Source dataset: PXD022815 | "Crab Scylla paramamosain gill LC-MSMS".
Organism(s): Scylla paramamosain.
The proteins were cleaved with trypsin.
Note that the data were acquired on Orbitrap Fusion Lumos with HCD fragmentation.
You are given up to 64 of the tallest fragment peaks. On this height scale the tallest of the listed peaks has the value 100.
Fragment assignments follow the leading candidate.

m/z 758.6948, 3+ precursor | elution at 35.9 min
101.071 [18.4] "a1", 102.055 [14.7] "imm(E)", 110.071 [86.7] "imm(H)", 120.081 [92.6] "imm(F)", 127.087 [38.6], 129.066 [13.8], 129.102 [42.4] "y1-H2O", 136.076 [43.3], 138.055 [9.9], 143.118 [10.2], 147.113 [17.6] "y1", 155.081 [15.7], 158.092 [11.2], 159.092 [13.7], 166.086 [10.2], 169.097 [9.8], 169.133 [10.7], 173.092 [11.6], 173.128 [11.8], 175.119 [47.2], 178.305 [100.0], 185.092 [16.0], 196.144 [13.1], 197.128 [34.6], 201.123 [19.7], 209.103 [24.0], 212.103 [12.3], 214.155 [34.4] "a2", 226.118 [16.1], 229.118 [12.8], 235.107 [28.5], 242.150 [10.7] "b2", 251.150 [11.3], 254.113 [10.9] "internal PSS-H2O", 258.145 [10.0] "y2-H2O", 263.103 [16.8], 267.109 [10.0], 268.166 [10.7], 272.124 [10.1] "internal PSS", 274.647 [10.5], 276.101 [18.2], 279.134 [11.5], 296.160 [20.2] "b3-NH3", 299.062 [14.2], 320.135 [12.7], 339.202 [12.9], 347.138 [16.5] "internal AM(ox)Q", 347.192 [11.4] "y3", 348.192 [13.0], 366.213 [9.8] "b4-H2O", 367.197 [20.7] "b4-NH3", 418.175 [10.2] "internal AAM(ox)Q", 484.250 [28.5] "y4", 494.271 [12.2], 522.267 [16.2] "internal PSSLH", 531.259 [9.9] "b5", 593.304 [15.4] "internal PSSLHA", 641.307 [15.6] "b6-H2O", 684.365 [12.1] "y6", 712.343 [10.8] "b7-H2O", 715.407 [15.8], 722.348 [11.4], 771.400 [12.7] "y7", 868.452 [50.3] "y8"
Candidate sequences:
* QIAAM(ox)QAVEADFDPSSLHAEK [0.90]
Mods: oxidation on M5 | Elemental formula: C97H152N26O35S | Calculated monoisotopic mass: 2273.0634 Da | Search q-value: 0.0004 | From protein: Gelsolin-like domain-containing protein (O3P69_013724, A0AAW0SQ84) | Measured neutral mass: 2273.063 Da | Residues the ladder does not order: Q1-I2, A3-M5, Q6-D13, S16-L17, A19-E20